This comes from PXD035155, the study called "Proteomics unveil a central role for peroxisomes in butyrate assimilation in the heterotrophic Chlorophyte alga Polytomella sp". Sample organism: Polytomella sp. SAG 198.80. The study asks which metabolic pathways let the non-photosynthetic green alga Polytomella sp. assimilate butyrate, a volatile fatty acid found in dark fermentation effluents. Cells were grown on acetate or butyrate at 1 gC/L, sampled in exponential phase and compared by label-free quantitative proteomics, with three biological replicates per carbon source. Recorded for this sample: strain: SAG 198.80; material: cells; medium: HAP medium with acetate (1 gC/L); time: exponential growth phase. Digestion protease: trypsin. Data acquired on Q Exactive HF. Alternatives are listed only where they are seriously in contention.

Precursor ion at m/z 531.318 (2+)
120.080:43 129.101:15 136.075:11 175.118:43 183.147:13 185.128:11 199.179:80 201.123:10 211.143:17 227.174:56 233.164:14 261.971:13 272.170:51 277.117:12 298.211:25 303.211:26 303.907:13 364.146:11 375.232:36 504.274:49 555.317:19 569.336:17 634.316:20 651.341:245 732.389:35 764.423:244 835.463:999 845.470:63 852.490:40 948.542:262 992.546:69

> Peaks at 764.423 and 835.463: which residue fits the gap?
The separation is 71.040, consistent with alanine (A) at residue mass 71.037.

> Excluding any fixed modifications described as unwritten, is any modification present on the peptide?
Nope.

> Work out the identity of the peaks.
175.118 → y1 +R
375.232 → y3 +SI
504.274 → y4 +E
651.341 → y5 +F
764.423 → y6 +L
835.463 → y7 +A
948.542 → y8 +L
227.174 → b2 +IL
298.211 → b3 +A
634.316 → y5-NH3
199.179 → a2
185.128 → LA internal
201.123 → SI internal
277.117 → FE internal
364.146 → FES internal
120.080 → imm(F)

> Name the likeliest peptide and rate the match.
1) ILALFESIR, probability 99%

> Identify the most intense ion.
The ion y7 accounts for m/z 835.463: the last 7 residues (ALFESIR), charge 1+.

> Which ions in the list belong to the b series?
b2 and b3.